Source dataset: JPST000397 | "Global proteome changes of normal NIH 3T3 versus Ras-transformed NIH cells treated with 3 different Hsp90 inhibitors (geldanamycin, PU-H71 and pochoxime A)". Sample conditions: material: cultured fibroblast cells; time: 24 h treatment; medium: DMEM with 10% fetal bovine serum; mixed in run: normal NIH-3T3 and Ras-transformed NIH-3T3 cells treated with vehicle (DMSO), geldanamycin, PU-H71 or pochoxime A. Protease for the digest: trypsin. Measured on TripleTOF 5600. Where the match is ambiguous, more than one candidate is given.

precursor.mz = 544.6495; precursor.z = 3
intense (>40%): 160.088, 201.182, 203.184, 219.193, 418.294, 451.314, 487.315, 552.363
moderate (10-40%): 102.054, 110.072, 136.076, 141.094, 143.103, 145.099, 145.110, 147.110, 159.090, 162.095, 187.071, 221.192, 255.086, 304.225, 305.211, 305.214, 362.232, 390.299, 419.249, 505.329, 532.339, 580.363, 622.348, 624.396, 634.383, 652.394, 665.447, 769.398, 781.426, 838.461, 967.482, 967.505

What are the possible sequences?
#1 [+304.2054]-LSFEGELTK[+304.2054] (very high, 99%)

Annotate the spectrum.
102.054 E immonium; 187.071 int. EG; 305.211 intact tag; 390.299 a1; 418.294 b1; 451.314 y1; 487.315 b2-H2O; 505.329 b2; 552.363 y2; 624.396 a3; 634.383 b3-H2O; 652.394 b3; 665.447 y3; 781.426 b4; 838.461 b5; 967.505 b6

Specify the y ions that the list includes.
y1, y2 and y3.

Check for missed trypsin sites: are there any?
There are none.

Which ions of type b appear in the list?
b1, b2, b3, b4, b5 and b6.

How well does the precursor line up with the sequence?
Computed m/z 544.6537, giving -7.6 ppm error.